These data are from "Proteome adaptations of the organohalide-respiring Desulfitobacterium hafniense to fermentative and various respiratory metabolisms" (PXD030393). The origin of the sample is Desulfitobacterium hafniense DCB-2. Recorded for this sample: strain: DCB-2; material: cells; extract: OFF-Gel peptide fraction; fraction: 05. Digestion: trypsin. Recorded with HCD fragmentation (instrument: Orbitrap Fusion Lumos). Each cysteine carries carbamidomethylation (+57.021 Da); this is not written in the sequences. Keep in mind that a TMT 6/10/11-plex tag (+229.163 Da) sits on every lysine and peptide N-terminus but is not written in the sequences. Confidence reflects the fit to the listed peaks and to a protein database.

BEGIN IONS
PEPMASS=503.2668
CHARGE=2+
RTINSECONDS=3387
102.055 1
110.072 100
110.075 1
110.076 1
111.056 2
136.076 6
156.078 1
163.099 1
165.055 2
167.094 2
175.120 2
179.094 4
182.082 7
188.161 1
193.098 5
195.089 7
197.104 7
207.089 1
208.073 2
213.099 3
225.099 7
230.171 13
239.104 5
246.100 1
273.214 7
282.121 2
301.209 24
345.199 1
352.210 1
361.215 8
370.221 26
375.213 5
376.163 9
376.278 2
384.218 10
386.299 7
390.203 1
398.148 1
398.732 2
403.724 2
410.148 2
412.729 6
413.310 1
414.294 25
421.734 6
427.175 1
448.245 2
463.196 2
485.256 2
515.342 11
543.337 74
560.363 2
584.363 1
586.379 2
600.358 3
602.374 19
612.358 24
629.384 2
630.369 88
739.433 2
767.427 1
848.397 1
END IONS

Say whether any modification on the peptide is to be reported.
No, none to report.

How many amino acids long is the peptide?
Number of residues: 7.

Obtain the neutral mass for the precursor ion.
Evaluating 2 × (m/z − 1.00728) gives 1004.519 Da.

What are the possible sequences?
{"AIESHGY": 0.98}

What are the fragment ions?
imm. H (110.072), b4 (630.369), b3 (543.337), b2 (414.294), b4-H2O (612.358), b1 (301.209), a4 (602.374), intact tag (230.171), a3 (515.342), b5++ (384.218), y3 (376.163), a2 (386.299), int. SH (225.099), y1 (182.082), int. SH-CO (197.104), a1 (273.214), int. HG (195.089), b6++ (412.729), imm. Y (136.076), y2 (239.104), b5-H2O++ (375.213), a5 (739.433), y4 (463.196), int. HG-CO (167.094), int. SHG (282.121), b6-H2O++ (403.724), imm. E (102.055), int. SH-H2O (207.089), b5 (767.427)